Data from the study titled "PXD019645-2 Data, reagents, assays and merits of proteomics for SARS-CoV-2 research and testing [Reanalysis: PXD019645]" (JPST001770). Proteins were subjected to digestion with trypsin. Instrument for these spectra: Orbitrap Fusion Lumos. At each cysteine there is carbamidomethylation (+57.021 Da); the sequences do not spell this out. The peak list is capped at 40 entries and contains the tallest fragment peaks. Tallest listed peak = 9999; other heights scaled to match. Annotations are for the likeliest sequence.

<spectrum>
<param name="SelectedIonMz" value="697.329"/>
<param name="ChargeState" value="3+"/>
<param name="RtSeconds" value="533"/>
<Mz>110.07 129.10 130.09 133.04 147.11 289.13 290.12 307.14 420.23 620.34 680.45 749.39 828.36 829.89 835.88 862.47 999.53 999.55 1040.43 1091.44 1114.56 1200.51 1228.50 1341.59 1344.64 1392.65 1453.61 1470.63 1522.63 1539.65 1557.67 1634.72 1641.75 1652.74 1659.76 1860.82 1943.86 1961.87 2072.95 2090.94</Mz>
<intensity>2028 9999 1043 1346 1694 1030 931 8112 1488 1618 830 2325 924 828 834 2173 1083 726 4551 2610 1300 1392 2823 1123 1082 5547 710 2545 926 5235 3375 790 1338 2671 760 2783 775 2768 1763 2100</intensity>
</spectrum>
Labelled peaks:
m/z 147.11: y1 +K
m/z 307.14: y2 +C
m/z 420.23: y3 +I
m/z 620.34: y5 +SL
m/z 749.39: y6 +E
m/z 862.47: y7 +L
m/z 999.53: y8 +H
m/z 1114.56: y9 +D
m/z 1344.64: y11 +TE
m/z 829.89: y14^2 +ANE
m/z 1860.82: y16 +SD
m/z 1961.87: y17 +T
m/z 1091.44: b10
m/z 1228.50: b11 +H
m/z 1341.59: b12 +L
m/z 1470.63: b13 +E
m/z 1557.67: b14 +S
m/z 835.88: b15^2 +L
m/z 1943.86: b17 +IC
m/z 129.10: y1-18
m/z 130.09: y1-17
m/z 289.13: y2-18
m/z 290.12: y2-17
m/z 1641.75: y14-17
m/z 1453.61: b13-17
m/z 1539.65: b14-18
m/z 1652.74: b15-18
m/z 1200.51: a11
m/z 110.07: immonium H
m/z 133.04: immonium C(cam)
Assignment: KTSDANETEDHLESLICK, probability 99%
Formula: C85H140N24O35S; Calculated mass: 2088.9634 Da; Matched intensity: 78%; Bond coverage: 13 of 17; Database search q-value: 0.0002; Observed mass: 2088.965 Da; Order taken from the database: S3-D4, A5-E7, T8-E9